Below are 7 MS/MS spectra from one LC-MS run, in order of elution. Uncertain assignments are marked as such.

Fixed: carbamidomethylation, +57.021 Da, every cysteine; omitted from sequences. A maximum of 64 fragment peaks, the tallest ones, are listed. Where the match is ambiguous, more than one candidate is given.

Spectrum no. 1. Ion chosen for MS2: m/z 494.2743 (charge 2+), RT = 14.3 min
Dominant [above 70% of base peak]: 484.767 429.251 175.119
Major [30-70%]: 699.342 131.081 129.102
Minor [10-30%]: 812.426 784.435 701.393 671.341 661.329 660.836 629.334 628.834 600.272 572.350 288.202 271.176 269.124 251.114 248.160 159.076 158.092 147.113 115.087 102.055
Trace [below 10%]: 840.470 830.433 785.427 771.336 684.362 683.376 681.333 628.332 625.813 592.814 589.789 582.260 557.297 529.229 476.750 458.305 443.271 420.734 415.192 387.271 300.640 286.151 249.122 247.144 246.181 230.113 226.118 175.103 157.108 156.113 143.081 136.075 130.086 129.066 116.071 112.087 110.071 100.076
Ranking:
1) ERENAVLR at M+1 (99%)
Elemental formula: C40H71N15O14 | Protein match: GYF domain-containing protein (AXG93_1231s1160, A0A176VRI1) | Organism: Marchantia polymorpha | Precursor neutral mass: 986.534 Da (M+1 peak) | Residues whose order the peaks leave open: none
Fragment annotation: 102.055 a(1), 112.087 imm. R-NH3, 157.108 y(1)-H2O, 158.092 y(1)-NH3, 175.119 y(1), 269.124 b(2)-NH3, 271.176 y(2)-NH3, 286.151 b(2), 288.202 y(2), 300.640 b(5)^2, 387.271 y(3), 415.192 b(3), 420.734 y(7)-NH3^2, 429.251 y(7)^2, 458.305 y(4), 484.767 prec-H2O^2, 572.350 y(5), 582.260 b(5)-H2O, 600.272 b(5), 681.333 b(6)-H2O, 684.362 y(6)-NH3, 699.342 b(6), 701.393 y(6), 784.435 a(7), 812.426 b(7), 840.470 y(7)-NH3

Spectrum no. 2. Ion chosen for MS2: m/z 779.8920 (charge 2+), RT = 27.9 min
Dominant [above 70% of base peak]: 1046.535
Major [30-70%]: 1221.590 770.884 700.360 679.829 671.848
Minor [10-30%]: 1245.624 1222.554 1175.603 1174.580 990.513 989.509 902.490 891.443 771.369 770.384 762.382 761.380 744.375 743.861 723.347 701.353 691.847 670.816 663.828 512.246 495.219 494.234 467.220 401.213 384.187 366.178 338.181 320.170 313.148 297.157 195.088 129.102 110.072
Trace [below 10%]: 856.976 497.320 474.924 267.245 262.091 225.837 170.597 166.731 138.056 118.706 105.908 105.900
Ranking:
1) ASGPAQGSGSFGGPRPK at M+1 (99%)
Elemental formula: C66H104N22O22 | Precursor neutral mass: 1557.769 Da (M+1 peak) | Residues whose order the peaks leave open: G9-G13, P14-K17
Fragment annotation: 129.102 y(1)-H2O, 297.157 internal PAQ, 313.148 b(4), 366.178 b(5)-H2O, 384.187 b(5), 494.234 b(6)-H2O, 495.219 b(6)-NH3, 497.320 y(4), 512.246 b(6), 671.848 y(14)^2, 691.847 y(15)-NH3^2, 700.360 y(15)^2, 743.861 y(16)^2, 770.384 prec-H2O^2, 770.884 prec-NH3^2, 902.490 y(9), 989.509 y(10), 990.513 y(10) isotope, 1046.535 y(11), 1174.580 y(12), 1245.624 y(13)

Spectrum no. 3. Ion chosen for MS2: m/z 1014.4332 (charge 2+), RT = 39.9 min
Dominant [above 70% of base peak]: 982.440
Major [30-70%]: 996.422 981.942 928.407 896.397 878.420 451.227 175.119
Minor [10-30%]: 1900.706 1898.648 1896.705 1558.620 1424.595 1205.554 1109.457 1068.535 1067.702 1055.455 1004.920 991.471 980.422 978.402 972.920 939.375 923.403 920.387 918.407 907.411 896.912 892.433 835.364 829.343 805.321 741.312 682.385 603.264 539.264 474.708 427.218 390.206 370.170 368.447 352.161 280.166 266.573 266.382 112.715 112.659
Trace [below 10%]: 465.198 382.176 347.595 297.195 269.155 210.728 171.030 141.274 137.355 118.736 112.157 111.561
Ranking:
1) GNPTVECDVHLSDGSM(ox)HR at M+1 (80%)
2) GNPTVECDVHLSDGSMH(ox)R at M+1 (10%)
Protein match: phosphopyruvate hydratase (AXG93_1783s1050, A0A176VF03) | Organism: Marchantia polymorpha | Precursor neutral mass: 2026.852 Da (M+1 peak)
Fragment annotation, assuming the first: 175.119 y(1), 352.161 b(4)-H2O, 370.170 b(4), 427.218 internal PTVE, 451.227 b(5)-H2O, 539.264 y(5)-CH4SO, 603.264 y(5), 741.312 b(14)^2, 805.321 y(7), 829.343 y(14)^2, 896.397 y(16)-CH4SO^2, 918.407 y(8), 928.407 y(16)^2, 1004.920 prec-H2O^2, 1055.455 y(9), 1109.457 b(10), 1205.554 y(11)-CH4SO, 1424.595 b(13), 1558.620 y(13)

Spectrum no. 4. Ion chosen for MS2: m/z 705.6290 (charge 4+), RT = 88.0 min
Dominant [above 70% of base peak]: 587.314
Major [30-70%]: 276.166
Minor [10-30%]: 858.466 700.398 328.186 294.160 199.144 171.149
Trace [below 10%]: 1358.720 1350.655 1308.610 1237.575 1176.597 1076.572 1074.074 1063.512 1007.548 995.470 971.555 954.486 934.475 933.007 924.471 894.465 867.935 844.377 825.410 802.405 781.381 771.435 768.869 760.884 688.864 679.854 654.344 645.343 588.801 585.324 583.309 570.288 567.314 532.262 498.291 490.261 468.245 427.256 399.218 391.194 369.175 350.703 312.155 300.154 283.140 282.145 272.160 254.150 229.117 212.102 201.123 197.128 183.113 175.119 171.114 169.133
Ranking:
1) VVEVASSPNAPSRPVDELLSAIPVDTR at M+1 (99%)
Elemental formula: C122H204N34O42 | Protein match: NAD(P)-binding domain-containing protein (AXG93_960s1210, A0A176VIE5) | Organism: Marchantia polymorpha | Precursor neutral mass: 2818.487 Da (M+1 peak) | Residues whose order the peaks leave open: P8-A10, P11-E17
Fragment annotation: 169.133 internal PV-CO, 171.114 internal VA, 171.149 a(2), 175.119 y(1), 183.113 internal LS-H2O, 197.128 internal PV, 199.144 b(2), 201.123 internal LS, 212.102 internal PN, 229.117 internal VE, 254.150 internal LSA-H2O, 272.160 internal LSA, 276.166 y(2), 282.145 internal EVA-H2O, 283.140 internal PNA, 294.160 y(5)^2, 300.154 internal EVA, 312.155 internal PVD, 328.186 b(3), 350.703 y(6)^2, 391.194 y(3), 427.256 b(4), 490.261 y(4), 498.291 b(5), 567.314 b(6)-H2O, 570.288 y(5)-NH3, 585.324 b(6), 587.314 y(5), 654.344 b(7)-H2O, 700.398 y(6), 771.435 y(7), 858.466 y(8), 867.935 b(17)^2, 924.471 b(18)^2, 933.007 y(17)^2, 954.486 b(10), 971.555 y(9), 1074.074 y(20)^2

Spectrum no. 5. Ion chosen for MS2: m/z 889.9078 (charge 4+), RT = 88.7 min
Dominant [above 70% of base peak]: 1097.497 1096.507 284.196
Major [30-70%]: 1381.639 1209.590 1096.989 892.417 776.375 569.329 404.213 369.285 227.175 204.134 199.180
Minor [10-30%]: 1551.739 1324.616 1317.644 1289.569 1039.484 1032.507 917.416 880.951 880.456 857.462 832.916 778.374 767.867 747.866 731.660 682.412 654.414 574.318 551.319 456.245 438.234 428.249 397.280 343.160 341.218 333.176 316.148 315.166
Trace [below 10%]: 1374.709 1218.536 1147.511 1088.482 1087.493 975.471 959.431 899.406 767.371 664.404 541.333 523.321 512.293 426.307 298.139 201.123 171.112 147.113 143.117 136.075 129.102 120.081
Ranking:
1) LSDLTGTDNPFTTPGSAEAEYVAMQNSMDHVTR at M+1 (90%)
Elemental formula: C149H231N41O56S2 | Protein match: Uncharacterized protein (AXG93_2587s1150, A0A176WQK5) | Organism: Marchantia polymorpha | Precursor neutral mass: 3555.602 Da (M+1 peak) | Residues whose order the peaks leave open: L1-S2, L4-N9, P10-T12, P14-V22, N26-D29, H30-R33
Fragment annotation: 120.081 imm. F, 136.075 imm. Y, 201.123 b(2), 298.139 b(3)-H2O, 316.148 b(3), 512.293 y(4), 731.660 y(20)^3, 899.406 b(9)-H2O, 917.416 b(9), 959.431 y(8), 1087.493 y(9), 1088.482 y(20)-NH3^2, 1096.989 y(20)^2, 1097.497 y(20)^2 isotope, 1147.511 y(21)^2, 1218.536 y(10), 1289.569 y(11)

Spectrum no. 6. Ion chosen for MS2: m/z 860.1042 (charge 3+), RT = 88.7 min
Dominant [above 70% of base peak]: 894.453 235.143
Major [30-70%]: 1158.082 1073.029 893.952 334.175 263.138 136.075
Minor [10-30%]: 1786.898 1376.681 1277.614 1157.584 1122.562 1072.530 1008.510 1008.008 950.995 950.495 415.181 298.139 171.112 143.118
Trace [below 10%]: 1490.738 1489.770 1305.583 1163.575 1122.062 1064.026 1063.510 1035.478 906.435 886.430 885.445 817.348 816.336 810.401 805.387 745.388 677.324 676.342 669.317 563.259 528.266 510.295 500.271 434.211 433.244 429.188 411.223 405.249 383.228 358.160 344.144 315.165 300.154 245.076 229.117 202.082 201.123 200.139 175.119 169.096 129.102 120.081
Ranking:
1) YVAVEDIPAEIVNKETELEMQR at M+2 (99%)
Elemental formula: C112H182N28O39S | Protein match: Elongation factor Ts, mitochondrial (EFTS, A0A176WAV9) | Organism: Marchantia polymorpha | Precursor neutral mass: 2577.291 Da (M+2 peak) | Residues whose order the peaks leave open: Y1-V2, P8-E10, E19-Q21
Fragment annotation: 136.075 imm. Y, 143.118 internal VA-CO, 169.096 internal PA, 171.112 internal VA, 175.119 y(1), 201.123 internal VE-CO, 229.117 internal VE, 235.143 a(2), 245.076 internal ED, 263.138 b(2), 298.139 internal PAE, 300.154 internal AVE, 334.175 b(3), 344.144 internal VED, 358.160 internal EDI, 405.249 a(4), 411.223 internal IPAE, 415.181 internal AVED, 433.244 b(4), 510.295 internal PAEIV, 563.259 y(4), 676.342 y(5), 745.388 y(12)^2, 805.387 y(6), 885.445 y(15)-NH3^2, 893.952 y(15)^2, 894.453 y(15)^2 isotope, 906.435 y(7), 950.495 y(16)^2, 950.995 y(16)^2 isotope, 1008.008 y(17)^2, 1008.510 y(17)^2 isotope, 1035.478 y(8), 1064.026 y(18)-NH3^2, 1072.530 y(18)^2, 1073.029 y(18)^2 isotope, 1122.062 y(19)^2, 1122.562 y(19)^2 isotope, 1157.584 y(20)^2, 1158.082 y(20)^2 isotope, 1163.575 y(9), 1277.614 y(10), 1376.681 y(11), 1489.770 y(12), 1786.898 y(15)

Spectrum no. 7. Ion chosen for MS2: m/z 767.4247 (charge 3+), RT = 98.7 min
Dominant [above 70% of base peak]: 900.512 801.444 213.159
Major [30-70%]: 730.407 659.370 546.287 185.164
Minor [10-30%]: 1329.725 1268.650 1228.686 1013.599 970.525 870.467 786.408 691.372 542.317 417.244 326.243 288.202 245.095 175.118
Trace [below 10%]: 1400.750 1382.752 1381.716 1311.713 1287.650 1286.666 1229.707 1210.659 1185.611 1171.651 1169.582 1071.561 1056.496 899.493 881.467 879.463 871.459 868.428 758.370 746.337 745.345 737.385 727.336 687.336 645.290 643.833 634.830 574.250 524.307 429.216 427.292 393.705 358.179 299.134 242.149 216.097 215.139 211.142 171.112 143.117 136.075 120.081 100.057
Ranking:
1) VLITDPM(ox)LATGGTIVAALEELR at M+1 (95%)
Elemental formula: C101H175N25O33S | Precursor neutral mass: 2299.252 Da (M+1 peak) | Residues whose order the peaks leave open: V1-L2, P6-M7
Fragment annotation: 143.117 internal VA-CO, 171.112 internal VA, 175.118 y(1), 185.164 a(2), 213.159 b(2), 215.139 internal IT, 216.097 internal TGG, 242.149 internal VAA, 245.095 internal PM(ox), 288.202 y(2), 326.243 b(3), 358.179 internal PM(ox)L, 417.244 y(3), 427.292 b(4), 429.216 internal PM(ox)LA, 524.307 b(5)-H2O, 542.317 b(5), 546.287 y(4), 659.370 y(5), 730.407 y(6), 786.408 b(7), 801.444 y(7), 870.467 y(17)-H2O^2, 899.493 b(8), 900.512 y(8), 970.525 b(9), 1013.599 y(9), 1185.611 b(12), 1228.686 y(12), 1268.650 b(13)-H2O, 1286.666 b(13), 1311.713 y(13)-H2O, 1329.725 y(13), 1382.752 y(14)-H2O

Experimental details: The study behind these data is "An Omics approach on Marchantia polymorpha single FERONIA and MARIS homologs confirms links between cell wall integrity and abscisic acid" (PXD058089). The sample derives from Marchantia polymorpha. Sample conditions: run type: fraction series; material: thallus with rhizoids; pooled conditions: Tak-1, Tak-2, Mpfer-1, Mpmri-1; extract: strong cation exchange fractionation; fraction: SCX fraction 8. Digestion of the proteins employed trypsin. The peptide ions were fragmented by HCD; the mass spectrometer was Q Exactive Plus.